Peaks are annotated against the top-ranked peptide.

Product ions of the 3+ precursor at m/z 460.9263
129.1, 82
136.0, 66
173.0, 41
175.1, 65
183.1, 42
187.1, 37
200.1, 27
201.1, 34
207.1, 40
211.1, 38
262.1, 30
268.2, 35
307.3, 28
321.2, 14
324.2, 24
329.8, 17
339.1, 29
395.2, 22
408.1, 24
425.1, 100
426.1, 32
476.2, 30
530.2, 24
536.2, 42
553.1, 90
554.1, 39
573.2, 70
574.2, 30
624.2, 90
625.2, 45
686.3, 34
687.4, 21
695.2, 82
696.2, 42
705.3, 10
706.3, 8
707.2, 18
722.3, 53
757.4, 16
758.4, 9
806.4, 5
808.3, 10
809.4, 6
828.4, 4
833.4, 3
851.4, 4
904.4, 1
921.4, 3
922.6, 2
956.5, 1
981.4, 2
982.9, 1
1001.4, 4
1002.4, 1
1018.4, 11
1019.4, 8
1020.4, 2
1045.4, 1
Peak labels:
| m/z | ion |
|---|---|
| 175.1 | y1 +R |
| 262.1 | y2 +S |
| 425.1 | y3 +Y |
| 553.1 | y4 +Q |
| 624.2 | y5 +A |
| 695.2 | y6 +A |
| 808.3 | y7 +I |
| 921.4 | y8 +L |
| 1018.4 | y9 +P |
| 573.2 | b5 |
| 686.3 | b6 +I |
| 757.4 | b7 +A |
| 828.4 | b8 +A |
| 956.5 | b9 +Q |
| 408.1 | y3-NH3 |
| 536.2 | y4-NH3 |
| 339.1 | y6-H2O^2+ |
| 1001.4 | y9-NH3 |
| 207.1 | a2 |
| 136.0 | immonium Y |
| 426.1 | y3 isotope |
| 554.1 | y4 isotope |
| 574.2 | b5 isotope |
| 625.2 | y5 isotope |
| 696.2 | y6 isotope |
| 758.4 | b7 isotope |
| 809.4 | y7 isotope |
| 922.6 | y8 isotope |
| 1002.4 | y9-NH3 isotope |
| 1019.4 | y9 isotope |
Peptide: AYKPLIAAQYSR
Estimated confidence: 99%
Other possibilities: -
Modifications: none; Formula: C64H101N17O17; Error: +0.7 ppm; Intensity explained: 62%; Bond coverage: 9 of 11; Precursor neutral mass: 1379.757 Da

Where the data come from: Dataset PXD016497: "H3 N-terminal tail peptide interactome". In terms of species, the sample is from Xenopus laevis. The sample: material: egg extract; extract: biotinylated H3.3 N-terminal tail peptide pull-down, streptavidin beads. enzyme=trypsin. Fragmentation by HCD; spectra measured on Orbitrap Fusion. The fragment scans are low resolution (about ±0.5 m/z).